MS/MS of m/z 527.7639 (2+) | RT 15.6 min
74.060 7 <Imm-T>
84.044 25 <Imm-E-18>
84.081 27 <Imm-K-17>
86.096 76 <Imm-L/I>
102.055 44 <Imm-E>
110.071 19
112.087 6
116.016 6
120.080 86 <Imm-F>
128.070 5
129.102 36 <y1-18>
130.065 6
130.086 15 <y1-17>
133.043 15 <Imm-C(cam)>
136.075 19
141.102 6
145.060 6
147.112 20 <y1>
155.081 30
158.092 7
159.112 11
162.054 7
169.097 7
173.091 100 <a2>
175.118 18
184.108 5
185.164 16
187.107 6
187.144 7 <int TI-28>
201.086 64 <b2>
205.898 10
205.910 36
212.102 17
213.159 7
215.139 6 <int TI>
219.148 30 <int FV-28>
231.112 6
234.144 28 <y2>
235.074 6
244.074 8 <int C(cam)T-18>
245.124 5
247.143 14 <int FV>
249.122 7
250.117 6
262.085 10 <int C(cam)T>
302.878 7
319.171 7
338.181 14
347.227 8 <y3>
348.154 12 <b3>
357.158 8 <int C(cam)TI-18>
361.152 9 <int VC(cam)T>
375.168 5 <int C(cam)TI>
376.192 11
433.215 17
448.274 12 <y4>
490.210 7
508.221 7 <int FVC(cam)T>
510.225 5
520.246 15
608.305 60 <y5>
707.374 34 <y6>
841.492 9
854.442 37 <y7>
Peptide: AEFVC(cam)TISK
Posterior probability: 99%
Chemical formula: C46H75N11O15S; Theoretical neutral mass: 1053.5165 Da; Precursor error: -3.1 ppm; Explained intensity: 68%; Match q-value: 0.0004; From protein: Titin (Ttn, A2ASS6); Protein's organism: Mus musculus; Precursor neutral mass: 1053.513 Da

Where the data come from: The origin of the sample is Mus musculus. Proteolysis was carried out with trypsin. Spectra were recorded on Q Exactive using HCD fragmentation.